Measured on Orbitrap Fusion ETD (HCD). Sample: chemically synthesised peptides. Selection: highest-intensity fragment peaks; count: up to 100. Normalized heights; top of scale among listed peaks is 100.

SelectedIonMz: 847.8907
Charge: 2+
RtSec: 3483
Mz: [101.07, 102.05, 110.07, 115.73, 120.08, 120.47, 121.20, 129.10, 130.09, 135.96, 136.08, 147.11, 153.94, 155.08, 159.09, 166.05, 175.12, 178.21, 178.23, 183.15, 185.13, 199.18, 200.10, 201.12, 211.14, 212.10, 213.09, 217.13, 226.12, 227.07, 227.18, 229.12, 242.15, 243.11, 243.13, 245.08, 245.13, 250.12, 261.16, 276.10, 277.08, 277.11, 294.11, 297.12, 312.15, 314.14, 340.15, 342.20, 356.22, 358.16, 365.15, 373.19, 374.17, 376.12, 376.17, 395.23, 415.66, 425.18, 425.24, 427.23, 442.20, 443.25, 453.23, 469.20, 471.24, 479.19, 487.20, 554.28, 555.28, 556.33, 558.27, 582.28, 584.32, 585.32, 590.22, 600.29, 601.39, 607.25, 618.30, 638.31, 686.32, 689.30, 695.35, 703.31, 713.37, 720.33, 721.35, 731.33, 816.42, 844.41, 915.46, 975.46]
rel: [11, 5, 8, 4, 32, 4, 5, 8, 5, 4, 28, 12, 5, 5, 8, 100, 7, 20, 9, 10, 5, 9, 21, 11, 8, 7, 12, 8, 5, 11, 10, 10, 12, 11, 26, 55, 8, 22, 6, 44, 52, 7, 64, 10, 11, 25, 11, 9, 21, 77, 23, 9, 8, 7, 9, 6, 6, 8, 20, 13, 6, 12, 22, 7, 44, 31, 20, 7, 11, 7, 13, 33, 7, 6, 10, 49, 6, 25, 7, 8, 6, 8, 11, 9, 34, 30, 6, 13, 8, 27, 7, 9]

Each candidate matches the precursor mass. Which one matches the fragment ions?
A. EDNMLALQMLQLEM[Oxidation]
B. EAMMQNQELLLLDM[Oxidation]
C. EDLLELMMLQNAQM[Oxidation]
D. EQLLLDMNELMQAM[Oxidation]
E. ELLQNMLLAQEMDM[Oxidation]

Answer: C (EDLLELMMLQNAQM[Oxidation]). Matches among the b and y ions: 3 for A, 1 for B, 13 for C, 2 for D and 3 for E.

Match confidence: very high, 99%
Fragment matches: 101.07 = Imm-Q, 102.05 = a1+, 166.05 = y1+, 199.18 = int. LL-CO, 200.10 = int. AQ, 201.12 = int. DL-CO, 217.13 = int. LM-CO, 227.07 = b2-H2O+, 227.18 = int. LL, 229.12 = int. DL, 242.15 = int. LQ, 243.11 = int. QN, 243.13 = int. LE, 245.08 = b2+, 245.13 = int. LM, 276.10 = y2-H2O+, 277.08 = y2-NH3+, 294.11 = y2+, 314.14 = int. QNA, 340.15 = b3-H2O+, 342.20 = int. DLL, 356.22 = int. LLE, 358.16 = b3+, 365.15 = y3+, 373.19 = int. MLQ, 374.17 = int. ELM, 376.17 = int. LMM, 427.23 = int. LQNA, 442.20 = int. QNAQ, 443.25 = a4+, 453.23 = b4-H2O+, 471.24 = b4+, 479.19 = y4+, 582.28 = b5-H2O+, 590.22 = y5-NH3+, 600.29 = b5+, 607.25 = y5+, 695.35 = b6-H2O+, 703.31 = y6-NH3+, 713.37 = b6+, 720.33 = y6+, 816.42 = a7+, 844.41 = b7+, 975.46 = b8+